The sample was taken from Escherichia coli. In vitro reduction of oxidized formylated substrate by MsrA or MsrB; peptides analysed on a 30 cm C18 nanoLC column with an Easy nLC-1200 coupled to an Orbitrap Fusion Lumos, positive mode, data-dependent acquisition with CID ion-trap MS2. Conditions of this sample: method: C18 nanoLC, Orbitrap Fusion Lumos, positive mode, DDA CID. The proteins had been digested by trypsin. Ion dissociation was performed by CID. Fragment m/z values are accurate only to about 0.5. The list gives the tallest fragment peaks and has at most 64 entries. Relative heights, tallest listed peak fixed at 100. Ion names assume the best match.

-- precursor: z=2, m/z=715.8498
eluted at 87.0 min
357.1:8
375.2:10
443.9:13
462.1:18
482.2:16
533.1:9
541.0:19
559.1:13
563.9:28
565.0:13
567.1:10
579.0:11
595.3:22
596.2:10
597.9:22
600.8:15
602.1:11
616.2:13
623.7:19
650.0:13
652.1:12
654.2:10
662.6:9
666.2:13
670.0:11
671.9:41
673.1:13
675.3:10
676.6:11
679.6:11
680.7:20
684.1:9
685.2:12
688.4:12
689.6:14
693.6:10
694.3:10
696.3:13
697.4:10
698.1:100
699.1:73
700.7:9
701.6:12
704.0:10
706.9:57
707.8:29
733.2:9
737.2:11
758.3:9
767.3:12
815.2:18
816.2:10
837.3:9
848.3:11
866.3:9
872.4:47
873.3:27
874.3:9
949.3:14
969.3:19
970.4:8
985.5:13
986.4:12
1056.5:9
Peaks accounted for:
y4+ 482.2
y5+ 595.3
y6+ 758.3
y8+ 872.4
y9+ 985.5
y12++ 600.8
b6+ 559.1
b7+ 616.2
b8+ 673.1
b10+ 949.3
b6-H2O+ 541.0
precursor-H2O++ 706.9
y5+ isotope 596.2
y8+ isotope 873.3
Sequence: DDAGSLGGYLNLVH [0.99]
Modifications: none; Molecular formula: C62H95N17O22; Calculated mass: 1429.6838 Da; Cleavages seen: 7 of 13; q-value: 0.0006; Protein match: Antigen 43 (flu, P39180); Position in protein: 820-833; Species: Escherichia coli; Observed mass: 1429.685 Da; Cleavage: one end was not made by the enzyme